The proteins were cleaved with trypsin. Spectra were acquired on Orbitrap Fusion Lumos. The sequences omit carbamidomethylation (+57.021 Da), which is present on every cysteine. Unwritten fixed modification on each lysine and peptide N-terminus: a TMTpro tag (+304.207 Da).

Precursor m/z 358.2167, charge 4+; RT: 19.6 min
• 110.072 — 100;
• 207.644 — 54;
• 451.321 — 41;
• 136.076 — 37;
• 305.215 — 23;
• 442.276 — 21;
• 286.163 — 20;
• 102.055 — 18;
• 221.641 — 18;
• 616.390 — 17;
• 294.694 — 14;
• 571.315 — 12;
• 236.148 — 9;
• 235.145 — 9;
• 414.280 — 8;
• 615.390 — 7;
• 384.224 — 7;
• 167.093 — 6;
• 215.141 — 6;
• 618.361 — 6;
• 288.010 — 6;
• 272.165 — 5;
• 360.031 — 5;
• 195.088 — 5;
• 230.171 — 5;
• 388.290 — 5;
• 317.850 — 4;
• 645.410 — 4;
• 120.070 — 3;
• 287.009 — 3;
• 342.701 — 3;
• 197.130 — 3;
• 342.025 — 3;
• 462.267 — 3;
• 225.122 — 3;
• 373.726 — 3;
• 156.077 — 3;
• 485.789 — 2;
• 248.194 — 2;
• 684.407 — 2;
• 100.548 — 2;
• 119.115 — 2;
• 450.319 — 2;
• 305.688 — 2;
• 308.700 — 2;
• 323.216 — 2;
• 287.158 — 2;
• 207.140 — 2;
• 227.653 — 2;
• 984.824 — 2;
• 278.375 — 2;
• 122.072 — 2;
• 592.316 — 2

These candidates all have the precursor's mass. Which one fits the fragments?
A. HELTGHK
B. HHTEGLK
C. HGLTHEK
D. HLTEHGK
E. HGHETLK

A (HELTGHK).

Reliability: 99%
Assigned peaks:
ion	m/z
y1	451.32
y2++	294.69
y3	645.41
y4++	373.73
b1	442.28
b1++	221.64
b2	571.32
b2++	286.16
b3	684.41
b3++	342.70
y6-H2O++	485.79
b4-H2O++	384.22
a1	414.28
internal-GH-CO	167.09
internal-GH	195.09
internal-LT-H2O	197.13
internal-LT	215.14
immonium E	102.06
immonium H	110.07
cleaved tag	305.22